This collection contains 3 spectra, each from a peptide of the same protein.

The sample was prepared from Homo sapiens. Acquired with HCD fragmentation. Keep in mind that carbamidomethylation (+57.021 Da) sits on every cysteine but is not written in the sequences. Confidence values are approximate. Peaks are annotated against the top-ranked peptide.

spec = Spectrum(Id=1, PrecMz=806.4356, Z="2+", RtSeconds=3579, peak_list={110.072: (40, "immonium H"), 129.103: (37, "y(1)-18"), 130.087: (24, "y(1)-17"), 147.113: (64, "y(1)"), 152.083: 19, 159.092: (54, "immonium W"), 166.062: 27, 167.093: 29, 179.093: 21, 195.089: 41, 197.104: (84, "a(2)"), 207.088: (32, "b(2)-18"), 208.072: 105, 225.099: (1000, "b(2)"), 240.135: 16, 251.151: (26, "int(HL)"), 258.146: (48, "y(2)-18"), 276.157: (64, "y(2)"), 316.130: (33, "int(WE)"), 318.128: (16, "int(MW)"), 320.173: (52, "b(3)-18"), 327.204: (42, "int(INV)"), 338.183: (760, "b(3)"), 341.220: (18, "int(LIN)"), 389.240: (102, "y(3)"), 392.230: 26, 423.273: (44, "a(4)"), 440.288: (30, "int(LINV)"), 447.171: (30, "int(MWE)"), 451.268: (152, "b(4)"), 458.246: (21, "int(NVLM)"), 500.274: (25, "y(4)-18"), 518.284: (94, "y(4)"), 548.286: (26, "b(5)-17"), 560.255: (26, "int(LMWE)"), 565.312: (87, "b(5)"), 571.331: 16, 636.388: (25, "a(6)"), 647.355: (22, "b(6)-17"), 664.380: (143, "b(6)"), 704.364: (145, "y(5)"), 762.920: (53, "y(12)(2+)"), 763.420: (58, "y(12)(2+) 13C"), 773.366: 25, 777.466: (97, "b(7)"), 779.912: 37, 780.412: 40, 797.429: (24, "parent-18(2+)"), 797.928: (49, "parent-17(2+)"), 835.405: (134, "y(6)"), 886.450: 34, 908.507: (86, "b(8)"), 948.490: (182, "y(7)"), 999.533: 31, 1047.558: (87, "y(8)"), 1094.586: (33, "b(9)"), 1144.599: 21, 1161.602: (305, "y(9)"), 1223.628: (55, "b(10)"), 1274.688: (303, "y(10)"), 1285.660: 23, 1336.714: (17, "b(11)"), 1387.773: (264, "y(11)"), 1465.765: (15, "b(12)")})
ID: SHLINVLMWELEK
Posterior probability: 0.99

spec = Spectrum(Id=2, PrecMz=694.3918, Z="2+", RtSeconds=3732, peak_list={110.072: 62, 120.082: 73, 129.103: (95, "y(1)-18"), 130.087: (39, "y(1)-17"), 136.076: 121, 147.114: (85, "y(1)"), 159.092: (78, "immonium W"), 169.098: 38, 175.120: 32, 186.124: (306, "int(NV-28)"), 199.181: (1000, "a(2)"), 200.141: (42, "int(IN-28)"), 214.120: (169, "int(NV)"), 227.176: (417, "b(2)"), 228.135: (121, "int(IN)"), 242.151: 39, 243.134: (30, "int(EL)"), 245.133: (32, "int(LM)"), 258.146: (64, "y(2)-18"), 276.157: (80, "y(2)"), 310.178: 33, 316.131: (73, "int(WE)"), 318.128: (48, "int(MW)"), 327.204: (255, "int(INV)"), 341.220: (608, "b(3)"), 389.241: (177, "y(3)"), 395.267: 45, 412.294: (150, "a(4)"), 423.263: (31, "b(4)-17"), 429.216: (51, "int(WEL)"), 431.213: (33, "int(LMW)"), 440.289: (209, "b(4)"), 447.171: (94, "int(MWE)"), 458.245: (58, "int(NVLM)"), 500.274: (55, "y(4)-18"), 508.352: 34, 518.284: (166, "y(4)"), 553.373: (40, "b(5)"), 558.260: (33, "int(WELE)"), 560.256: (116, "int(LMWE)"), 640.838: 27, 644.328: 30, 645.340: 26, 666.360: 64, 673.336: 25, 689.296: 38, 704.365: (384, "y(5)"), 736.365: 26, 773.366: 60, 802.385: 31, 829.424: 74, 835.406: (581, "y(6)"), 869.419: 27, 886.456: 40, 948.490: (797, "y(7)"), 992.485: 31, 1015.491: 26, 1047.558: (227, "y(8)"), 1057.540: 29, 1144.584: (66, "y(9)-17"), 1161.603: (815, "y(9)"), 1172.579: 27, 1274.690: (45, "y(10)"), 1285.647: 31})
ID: LINVLMWELEK
Posterior probability: 0.99

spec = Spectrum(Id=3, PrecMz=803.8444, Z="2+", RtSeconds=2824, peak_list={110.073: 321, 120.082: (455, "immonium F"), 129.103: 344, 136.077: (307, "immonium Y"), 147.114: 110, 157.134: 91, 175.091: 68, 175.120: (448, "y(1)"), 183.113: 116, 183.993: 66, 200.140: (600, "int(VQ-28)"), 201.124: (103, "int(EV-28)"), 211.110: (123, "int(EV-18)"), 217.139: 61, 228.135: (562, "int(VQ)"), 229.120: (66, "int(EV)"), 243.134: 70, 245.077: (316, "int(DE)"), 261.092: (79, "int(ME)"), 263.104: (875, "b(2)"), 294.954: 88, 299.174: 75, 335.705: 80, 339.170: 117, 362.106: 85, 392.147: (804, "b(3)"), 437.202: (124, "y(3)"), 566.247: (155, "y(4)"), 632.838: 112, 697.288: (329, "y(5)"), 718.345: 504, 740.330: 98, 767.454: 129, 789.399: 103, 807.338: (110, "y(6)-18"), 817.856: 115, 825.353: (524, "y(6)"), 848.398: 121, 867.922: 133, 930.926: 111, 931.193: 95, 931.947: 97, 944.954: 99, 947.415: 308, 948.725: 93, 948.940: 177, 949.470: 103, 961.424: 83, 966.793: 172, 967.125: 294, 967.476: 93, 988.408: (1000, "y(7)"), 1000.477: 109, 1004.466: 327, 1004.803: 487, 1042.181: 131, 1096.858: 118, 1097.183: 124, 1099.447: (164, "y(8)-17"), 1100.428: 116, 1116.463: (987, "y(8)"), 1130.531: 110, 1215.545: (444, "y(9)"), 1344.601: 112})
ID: FDEVQYQMEMMR
Posterior probability: 0.99

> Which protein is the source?
Eukaryotic translation initiation factor 3 subunit H (EIF3H, O15372).

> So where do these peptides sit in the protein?
FDEVQYQMEMMR (94-105), SHLINVLMWELEK (208-220), LINVLMWELEK (210-220).

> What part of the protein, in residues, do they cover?
25 of 352 residues (7%).